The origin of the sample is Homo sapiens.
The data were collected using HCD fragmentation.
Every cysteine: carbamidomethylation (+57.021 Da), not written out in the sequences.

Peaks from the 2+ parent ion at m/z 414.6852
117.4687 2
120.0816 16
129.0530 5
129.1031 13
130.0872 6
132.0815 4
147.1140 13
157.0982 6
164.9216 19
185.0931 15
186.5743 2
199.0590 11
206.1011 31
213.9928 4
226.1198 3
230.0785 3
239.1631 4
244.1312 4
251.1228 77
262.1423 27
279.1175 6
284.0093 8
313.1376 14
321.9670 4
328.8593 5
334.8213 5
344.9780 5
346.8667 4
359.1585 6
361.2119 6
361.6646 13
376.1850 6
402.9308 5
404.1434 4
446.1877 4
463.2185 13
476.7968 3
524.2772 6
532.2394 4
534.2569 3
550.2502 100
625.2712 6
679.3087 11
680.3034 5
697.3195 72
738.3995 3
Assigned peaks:
120.0816: Imm-F
129.1031: y1-18
130.0872: y1-17
147.1140: y1
230.0785: int(ND)
244.1312: y2-18
251.1228: a2
262.1423: y2
279.1175: b2
359.1585: y3-17
376.1850: y3
404.1434: int(SSND)
446.1877: y4-17
463.2185: y4
532.2394: y5-18
550.2502: y5
679.3087: y6-18
697.3195: y6
Best hit: MFSSNDK
Assignment confidence: confident, 99%
Modifications: none
Monoisotopic mass: 827.3484 Da
Precursor mass error: +9.0 ppm
Intensity explained: 66%
Bonds covered: 6 of 6
Protein: Aldehyde dehydrogenase, dimeric NADP-preferring (ALDH3A1, P30838)
Protein positions: 366-372
Protein's organism: Homo sapiens
Residues the ladder does not order: none